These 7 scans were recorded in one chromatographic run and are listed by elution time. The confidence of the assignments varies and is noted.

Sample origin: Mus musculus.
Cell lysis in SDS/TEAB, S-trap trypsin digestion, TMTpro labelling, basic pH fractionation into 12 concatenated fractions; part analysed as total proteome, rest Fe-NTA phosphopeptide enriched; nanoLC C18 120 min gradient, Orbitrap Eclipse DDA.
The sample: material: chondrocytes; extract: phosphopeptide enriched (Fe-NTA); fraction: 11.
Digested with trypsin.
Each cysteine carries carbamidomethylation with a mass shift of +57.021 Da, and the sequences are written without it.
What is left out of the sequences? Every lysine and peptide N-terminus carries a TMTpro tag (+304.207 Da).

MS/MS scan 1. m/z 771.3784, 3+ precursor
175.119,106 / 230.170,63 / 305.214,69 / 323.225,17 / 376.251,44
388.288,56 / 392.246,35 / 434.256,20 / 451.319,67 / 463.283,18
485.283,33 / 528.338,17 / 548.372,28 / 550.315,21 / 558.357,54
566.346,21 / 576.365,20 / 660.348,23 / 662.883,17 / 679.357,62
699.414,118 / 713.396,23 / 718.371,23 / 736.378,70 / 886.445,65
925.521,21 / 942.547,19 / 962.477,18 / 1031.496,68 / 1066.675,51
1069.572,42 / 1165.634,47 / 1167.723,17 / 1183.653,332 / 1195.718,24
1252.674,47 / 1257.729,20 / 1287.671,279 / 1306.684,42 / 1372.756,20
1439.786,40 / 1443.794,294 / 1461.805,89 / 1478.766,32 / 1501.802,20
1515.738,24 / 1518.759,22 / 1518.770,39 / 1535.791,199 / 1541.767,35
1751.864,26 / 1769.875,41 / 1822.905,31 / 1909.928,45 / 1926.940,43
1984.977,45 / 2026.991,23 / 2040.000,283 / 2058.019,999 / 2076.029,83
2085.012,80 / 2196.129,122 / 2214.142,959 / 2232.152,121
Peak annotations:
y1 175.12
y7 699.41
y9 942.55
y12 1183.65
b1 392.25
b2 463.28
b3 550.32
b4 679.36
b5 736.38
b7 962.48
y9-NH3 925.52
y11-NH3 1069.57
y12-H2O 1165.63
y13-H3PO4 1252.67
y15-H3PO4 1478.77
y16-H3PO4 1535.79
y18-H3PO4 1751.86
y19-H3PO4 1822.91
b5-H2O 718.37
b8-H3PO4 1031.50
b13-H3PO4 1515.74
b18-H3PO4 1926.94
intact tag 305.21
Ranking:
1. SASEGPES[+79.9663]PGSSRPSVAGLR, 0.98
Molecular formula: C86[13C]7H156N27[15N]2O37P | Monoisotopic mass: 2311.1130 Da

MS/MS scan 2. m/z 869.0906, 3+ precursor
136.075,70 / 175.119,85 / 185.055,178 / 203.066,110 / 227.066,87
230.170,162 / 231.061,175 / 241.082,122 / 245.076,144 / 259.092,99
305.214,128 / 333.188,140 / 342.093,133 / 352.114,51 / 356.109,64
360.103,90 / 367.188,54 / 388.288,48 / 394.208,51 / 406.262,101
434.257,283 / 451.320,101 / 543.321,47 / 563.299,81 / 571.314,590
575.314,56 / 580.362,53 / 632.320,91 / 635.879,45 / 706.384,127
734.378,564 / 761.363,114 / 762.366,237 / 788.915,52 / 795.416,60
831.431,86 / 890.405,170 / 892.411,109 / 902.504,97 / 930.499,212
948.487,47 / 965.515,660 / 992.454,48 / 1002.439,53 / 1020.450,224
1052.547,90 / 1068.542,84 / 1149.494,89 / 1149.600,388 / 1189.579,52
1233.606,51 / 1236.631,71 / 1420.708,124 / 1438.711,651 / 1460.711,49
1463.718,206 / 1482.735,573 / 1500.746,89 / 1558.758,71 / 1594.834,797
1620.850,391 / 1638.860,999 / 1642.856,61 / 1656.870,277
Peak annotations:
y1 175.12
y10 965.52
y11 1052.55
y12 1149.60
y13 1236.63
y15 1420.71
b1 434.26
b2 571.31
b3 734.38
b4 831.43
b5 930.50
y10-NH3 948.49
a1 406.26
a2 543.32
a3 706.38
a5 902.50
int. PPAQ 394.21
Imm-Y 136.08
intact tag 305.21
Ranking:
1. EHYPVSS[+79.9663]PSSPSPPAQPGGVSR isolated at M+1, 0.70
2. EHYPVS[+79.9663]SPSSPSPPAQPGGVSR isolated at M+1, 0.15

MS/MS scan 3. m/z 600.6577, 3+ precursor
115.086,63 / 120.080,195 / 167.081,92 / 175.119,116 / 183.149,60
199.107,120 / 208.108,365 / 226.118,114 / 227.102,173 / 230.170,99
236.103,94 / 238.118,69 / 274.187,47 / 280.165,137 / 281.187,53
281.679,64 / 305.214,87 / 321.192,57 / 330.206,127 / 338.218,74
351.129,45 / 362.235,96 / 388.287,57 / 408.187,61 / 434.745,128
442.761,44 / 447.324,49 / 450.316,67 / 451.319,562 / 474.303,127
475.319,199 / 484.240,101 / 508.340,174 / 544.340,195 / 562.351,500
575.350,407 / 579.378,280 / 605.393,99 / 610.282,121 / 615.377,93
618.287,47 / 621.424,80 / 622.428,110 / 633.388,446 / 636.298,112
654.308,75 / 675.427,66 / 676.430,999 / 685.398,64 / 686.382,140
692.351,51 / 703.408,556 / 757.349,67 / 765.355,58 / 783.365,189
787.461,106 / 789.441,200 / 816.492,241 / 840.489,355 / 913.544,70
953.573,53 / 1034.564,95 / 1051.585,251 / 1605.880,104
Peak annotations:
y1 175.12
y2 274.19
y4 474.30
y5 575.35
y6 703.41
y7 816.49
y8 913.54
b1 362.24
b2 475.32
b3 562.35
b4 633.39
y6-H2O 685.40
y6-NH3 686.38
b3-H2O 544.34
b4-H2O 615.38
b6-H3PO4 789.44
a2 447.32
a4 605.39
intact tag 305.21
Ranking:
1. GISASS[+79.9663]PLQTSIVR, 0.80
2. GISAS[+79.9663]SPLQTSIVR, 0.20

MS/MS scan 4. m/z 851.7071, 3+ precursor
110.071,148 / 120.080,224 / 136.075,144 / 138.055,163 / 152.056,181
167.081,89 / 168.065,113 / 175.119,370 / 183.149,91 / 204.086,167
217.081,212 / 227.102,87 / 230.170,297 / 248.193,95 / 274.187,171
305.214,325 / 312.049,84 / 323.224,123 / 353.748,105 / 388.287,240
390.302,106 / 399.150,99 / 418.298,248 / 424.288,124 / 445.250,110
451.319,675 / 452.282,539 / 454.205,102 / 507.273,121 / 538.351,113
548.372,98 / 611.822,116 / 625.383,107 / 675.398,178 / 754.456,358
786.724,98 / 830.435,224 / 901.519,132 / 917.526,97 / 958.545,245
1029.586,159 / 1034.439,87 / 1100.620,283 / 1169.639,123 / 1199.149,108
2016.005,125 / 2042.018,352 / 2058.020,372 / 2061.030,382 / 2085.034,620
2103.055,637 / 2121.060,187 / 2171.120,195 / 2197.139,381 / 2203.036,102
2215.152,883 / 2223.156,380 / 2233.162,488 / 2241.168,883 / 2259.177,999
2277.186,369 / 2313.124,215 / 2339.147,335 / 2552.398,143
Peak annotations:
y1 175.12
y4 445.25
y7 754.46
y8 901.52
y9 958.55
y10 1029.59
y11 1100.62
b2 507.27
y12-H3PO4 1169.64
Imm-F 120.08
intact tag 305.21
Ranking:
1. SDS[+79.9663]STS[+79.9663]RTS[+79.9663]AAGFPLVAAQR, 0.20
2. SDS[+79.9663]S[+79.9663]TSRTS[+79.9663]AAGFPLVAAQR, 0.15
3. SDS[+79.9663]STSRT[+79.9663]S[+79.9663]AAGFPLVAAQR, 0.10
4. SDS[+79.9663]ST[+79.9663]SRTS[+79.9663]AAGFPLVAAQR, 0.10

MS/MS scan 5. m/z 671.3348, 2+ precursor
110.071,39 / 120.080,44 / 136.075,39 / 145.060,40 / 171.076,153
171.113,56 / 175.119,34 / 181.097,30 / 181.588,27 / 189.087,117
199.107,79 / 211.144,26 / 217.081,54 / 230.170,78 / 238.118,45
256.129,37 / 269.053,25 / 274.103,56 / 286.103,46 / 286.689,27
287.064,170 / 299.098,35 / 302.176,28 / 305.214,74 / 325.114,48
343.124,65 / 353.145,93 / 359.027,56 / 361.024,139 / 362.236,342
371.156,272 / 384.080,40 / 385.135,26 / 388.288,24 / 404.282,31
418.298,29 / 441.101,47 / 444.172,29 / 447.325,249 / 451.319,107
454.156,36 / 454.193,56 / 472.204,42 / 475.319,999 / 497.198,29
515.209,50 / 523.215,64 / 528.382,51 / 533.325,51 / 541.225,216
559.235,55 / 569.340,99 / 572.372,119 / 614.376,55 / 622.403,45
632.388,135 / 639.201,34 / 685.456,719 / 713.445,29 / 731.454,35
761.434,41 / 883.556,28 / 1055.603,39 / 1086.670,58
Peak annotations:
y2 287.06
b1 362.24
b2 475.32
b3 572.37
b4 685.46
b6 883.56
b8 1055.60
y2-H3PO4 189.09
y2-H2O 269.05
y3-H2O 384.08
y4-H2O 441.10
y6-H3PO4 559.24
y6-H2O 639.20
a2 447.33
int. PT-CO 171.11
int. PT-H2O 181.10
int. PT 199.11
int. IP 211.14
int. PTG-H2O 238.12
int. PTG 256.13
int. TGD 274.10
int. PTGD 371.16
intact tag 305.21
Ranking:
1. GIPLPTGDT[+79.9663]S, 0.80
2. GIPLPTGDTS[+79.9663], 0.15

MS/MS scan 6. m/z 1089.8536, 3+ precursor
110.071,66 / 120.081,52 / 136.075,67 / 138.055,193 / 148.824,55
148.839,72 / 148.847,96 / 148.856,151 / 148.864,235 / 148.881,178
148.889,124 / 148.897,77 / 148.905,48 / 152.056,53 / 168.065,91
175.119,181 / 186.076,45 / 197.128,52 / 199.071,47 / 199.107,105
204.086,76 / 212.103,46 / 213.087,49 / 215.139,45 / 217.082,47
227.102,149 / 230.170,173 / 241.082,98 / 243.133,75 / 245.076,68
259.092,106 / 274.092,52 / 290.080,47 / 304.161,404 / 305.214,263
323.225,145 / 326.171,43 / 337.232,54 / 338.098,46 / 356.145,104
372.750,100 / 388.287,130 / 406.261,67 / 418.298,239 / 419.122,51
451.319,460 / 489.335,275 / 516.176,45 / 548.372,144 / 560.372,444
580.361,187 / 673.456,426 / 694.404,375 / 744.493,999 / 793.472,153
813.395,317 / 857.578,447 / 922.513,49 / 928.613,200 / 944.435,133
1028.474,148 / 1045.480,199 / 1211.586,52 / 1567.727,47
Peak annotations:
y1 451.32
y2 580.36
y3 694.40
y4 793.47
y5 922.51
y7 1211.59
b1 418.30
b2 489.34
b3 560.37
b4 673.46
b5 744.49
b6 857.58
b7 928.61
int. SE-H2O 199.07
int. TP 199.11
int. SE 217.08
int. PE 227.10
int. EE-H2O 241.08
int. EN[+0.9840] 245.08
int. EE 259.09
int. EC 290.08
int. PEE 356.15
int. EEC 419.12
int. PEEC 516.18
intact tag 305.21
Ranking:
1. LAALALAS[+79.9663]SEN[+0.9840]SSTPEECEEVNEK, 0.85
Molecular formula: C121[13C]14H222N29[15N]4O55PS | Monoisotopic mass: 3266.5398 Da

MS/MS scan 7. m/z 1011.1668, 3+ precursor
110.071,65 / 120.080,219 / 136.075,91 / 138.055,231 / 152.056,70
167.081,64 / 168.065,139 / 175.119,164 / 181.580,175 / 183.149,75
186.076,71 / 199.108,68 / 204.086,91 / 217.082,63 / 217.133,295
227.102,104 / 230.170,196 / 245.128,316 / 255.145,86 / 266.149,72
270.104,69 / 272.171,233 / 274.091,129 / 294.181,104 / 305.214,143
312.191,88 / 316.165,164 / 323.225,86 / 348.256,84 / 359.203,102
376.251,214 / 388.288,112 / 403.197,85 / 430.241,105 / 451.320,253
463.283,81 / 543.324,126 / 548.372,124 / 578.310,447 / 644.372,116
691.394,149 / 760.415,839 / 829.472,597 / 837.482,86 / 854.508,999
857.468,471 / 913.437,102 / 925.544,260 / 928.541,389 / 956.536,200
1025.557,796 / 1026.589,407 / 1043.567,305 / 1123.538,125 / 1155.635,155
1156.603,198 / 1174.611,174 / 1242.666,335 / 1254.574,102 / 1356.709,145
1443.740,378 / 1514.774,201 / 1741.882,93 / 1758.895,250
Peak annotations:
y1 175.12
y2 272.17
y3 359.20
y4 430.24
y5 543.32
y6 644.37
y8 854.51
y9 925.54
y10 1026.59
y11 1155.64
y12 1242.67
y13 1356.71
y14 1443.74
y15 1514.77
y17 1758.90
b1 376.25
b2 463.28
b3 578.31
b4 691.39
y2-NH3 255.15
y8-NH3 837.48
y17-NH3 1741.88
b5-H3PO4 760.42
b6-H3PO4 857.47
b7-H3PO4 956.54
b8-H3PO4 1043.57
b8-H2O 1123.54
b9-H3PO4 1174.61
b9-H2O 1254.57
a1 348.26
int. SE 217.08
int. PF-CO 217.13
int. PF 245.13
int. PLT-H2O 294.18
int. PLT 312.19
int. PFA 316.17
int. PFAS 403.20
Imm-F 120.08
intact tag 305.21
Ranking:
1. ASDLS[+79.9663]PVSMPFASNSETAPLTLASPR isolated at M+1, 0.99
Molecular formula: C122[13C]7H210N31[15N]2O46PS | Monoisotopic mass: 3029.4742 Da